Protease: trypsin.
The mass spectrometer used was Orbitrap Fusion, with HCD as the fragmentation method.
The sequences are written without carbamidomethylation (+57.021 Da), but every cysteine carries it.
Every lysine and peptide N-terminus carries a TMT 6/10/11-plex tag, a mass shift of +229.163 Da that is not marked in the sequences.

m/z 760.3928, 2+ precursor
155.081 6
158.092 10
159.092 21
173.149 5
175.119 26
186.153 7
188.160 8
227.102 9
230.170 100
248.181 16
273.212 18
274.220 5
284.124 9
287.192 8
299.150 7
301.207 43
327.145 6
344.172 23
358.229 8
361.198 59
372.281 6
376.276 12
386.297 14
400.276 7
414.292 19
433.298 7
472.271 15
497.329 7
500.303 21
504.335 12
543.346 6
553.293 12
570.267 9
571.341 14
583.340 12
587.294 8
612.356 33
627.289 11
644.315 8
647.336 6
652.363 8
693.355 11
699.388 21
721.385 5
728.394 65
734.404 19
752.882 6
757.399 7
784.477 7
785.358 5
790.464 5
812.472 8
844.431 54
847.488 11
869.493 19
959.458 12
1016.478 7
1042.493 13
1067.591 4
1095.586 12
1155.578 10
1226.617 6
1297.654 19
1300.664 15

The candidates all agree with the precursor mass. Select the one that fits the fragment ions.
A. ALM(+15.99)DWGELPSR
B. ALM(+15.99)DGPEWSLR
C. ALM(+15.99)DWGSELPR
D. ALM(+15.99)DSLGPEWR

D fits best. In terms of matched b and y ions, the counts are 5 for A, 5 for B, 5 for C and 9 for D.

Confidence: confident, 99%
Fragment assignments: 230.170 tag ion, 728.394 precursor-CH4SO++, 361.198 y2, 844.431 y7, 301.207 b1, 612.356 b4-CH4SO, 175.119 y1, 344.172 y2-NH3, 699.388 b5-CH4SO, 159.092 immonium W, 414.292 b2, 869.493 b7-CH4SO, 273.212 a1, 386.297 a2, 1042.493 y9-CH4SO, 959.458 y8, 1095.586 b9-CH4SO, 627.289 y5-NH3, 158.092 y1-NH3, 1155.578 y10-CH4SO, 284.124 internal GPE, 570.267 y4-NH3, 812.472 b6-CH4SO, 587.294 y4, 644.315 y5, 497.329 b3-CH4SO, 757.399 y6